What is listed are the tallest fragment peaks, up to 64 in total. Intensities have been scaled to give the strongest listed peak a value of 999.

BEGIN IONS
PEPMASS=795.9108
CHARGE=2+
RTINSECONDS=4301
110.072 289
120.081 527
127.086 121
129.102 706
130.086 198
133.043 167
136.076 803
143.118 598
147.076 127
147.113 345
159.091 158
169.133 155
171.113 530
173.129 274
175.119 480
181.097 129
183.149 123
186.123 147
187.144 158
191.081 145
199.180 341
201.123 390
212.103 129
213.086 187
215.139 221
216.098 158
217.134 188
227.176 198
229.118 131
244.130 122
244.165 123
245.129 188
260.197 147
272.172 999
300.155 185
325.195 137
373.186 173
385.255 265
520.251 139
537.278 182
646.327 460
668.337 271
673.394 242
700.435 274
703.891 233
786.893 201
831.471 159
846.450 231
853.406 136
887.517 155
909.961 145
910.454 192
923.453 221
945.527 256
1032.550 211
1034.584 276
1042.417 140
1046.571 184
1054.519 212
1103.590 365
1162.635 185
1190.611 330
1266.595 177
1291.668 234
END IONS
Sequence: GIETSGTNMTTLIPR - very high, 99%
Elemental formula: C66H115N19O24S
Theoretical neutral mass: 1589.8083 Da
Error: -0.8 ppm
Cleavages seen: 11 of 14
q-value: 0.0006
Source protein: Cytosolic heat shock protein 70 (GL50803_0088765, A8BCR6)
Residues: 410-424
Species: Giardia intestinalis
Neutral mass: 1589.807 Da
Cleavage: one end was not made by the enzyme
Stretches of unproven order: G1-I2, T10-L12
Assignments:
272.17,y2
143.12,a2
171.11,b2
175.12,y1
1103.59,y10
1190.61,y11
700.44,y6
385.26,y3
945.53,y8
1291.67,y12
300.16,b3
1046.57,y9
831.47,y7

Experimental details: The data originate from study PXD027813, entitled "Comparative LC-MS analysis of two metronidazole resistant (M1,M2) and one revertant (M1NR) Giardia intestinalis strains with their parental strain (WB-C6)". Species: Giardia lamblia ATCC 50803. The sample: material: trophozoite cells; medium: TYI-S-33; strain: WB-C6; genotype: parental, metronidazole sensitive. The proteins underwent trypsin digestion. Instrument: Q Exactive Plus (fragmentation by HCD).